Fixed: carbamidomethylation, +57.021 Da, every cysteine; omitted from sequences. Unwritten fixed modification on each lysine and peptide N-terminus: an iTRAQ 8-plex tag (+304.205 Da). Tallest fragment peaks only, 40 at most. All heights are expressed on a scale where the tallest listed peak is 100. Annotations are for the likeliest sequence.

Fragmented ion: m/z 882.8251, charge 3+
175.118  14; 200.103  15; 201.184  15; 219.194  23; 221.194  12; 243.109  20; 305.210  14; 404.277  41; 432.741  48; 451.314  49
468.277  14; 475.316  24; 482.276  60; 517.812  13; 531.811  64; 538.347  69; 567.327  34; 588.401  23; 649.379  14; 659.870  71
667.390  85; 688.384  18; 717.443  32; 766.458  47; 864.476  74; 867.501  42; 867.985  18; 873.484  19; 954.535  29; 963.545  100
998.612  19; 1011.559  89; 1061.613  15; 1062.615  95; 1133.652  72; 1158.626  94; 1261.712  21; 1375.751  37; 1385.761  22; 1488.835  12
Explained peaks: y1 (451.314) | y2 (538.347) | y3 (667.390) | y4 (766.458) | y5 (867.501) | y6 (954.535) | y7 (1011.559) | y8 (1158.626) | y11 (1385.761) | b1 (404.277) | b2 (475.316) | b3 (588.401) | b4 (717.443) | b5 (864.476) | b6 (963.545) | b7 (1062.615) | b8 (1133.652) | b9 (1261.712) | b11 (1375.751) | b12 (1488.835) | y3-H2O (649.379) | b7-CH4SO (998.612) | int(AQ) (200.103) | int(QGG) (243.109) | intact tag (305.210)
Peptide call: VALEM(ox)VVAQGGIFGSTVESK
Match confidence: 99%
Modifications: oxidation on M5
Molecular formula: C103[13C]14H196N28[15N]2O36S
Precursor mass error: -0.9 ppm
Bond coverage: 18 of 19
Residues the ladder does not order: none

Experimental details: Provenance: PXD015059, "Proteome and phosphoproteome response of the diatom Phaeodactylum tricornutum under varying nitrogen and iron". Taxon: Phaeodactylum tricornutum. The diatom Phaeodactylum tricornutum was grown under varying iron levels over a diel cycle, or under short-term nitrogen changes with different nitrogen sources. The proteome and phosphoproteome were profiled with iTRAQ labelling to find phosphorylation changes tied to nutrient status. The sample: material: cells. For digestion, trypsin was used. MS used: LTQ Orbitrap Velos.